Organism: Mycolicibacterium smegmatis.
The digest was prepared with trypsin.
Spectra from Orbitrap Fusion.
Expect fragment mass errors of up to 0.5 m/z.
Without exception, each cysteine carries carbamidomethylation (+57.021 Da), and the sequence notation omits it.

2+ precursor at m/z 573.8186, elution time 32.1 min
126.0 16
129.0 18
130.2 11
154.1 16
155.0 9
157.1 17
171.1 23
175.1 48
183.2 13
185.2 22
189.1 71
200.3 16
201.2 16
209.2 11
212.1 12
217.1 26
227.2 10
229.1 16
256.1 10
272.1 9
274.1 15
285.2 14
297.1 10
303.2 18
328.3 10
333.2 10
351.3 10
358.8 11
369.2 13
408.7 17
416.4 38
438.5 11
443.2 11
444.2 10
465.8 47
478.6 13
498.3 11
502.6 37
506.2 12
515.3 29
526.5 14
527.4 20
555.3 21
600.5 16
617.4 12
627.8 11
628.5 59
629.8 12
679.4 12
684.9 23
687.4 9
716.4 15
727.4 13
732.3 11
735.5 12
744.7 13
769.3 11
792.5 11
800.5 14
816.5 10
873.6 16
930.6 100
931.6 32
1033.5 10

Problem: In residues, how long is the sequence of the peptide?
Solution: It has 11 residues.

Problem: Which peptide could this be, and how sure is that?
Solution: SEGGGMLVLKR - 99%

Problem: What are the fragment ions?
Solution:
y1 175.1
y2 303.2
y3 416.4
y4 515.3
y5 628.5
y7 816.5
y8 873.6
y9 930.6
y9²⁺ 465.8
b2 217.1
b3 274.1
y2-H2O 285.2
b3-H2O 256.1
a2 189.1
y9+i 931.6

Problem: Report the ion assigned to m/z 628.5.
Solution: m/z 628.5 represents y5, namely the last 5 residues (LVLKR), charge 1+.

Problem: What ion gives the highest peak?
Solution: The peak at m/z 930.6 comes from y9, that is, the last 9 residues (GGGMLVLKR), charge 1+.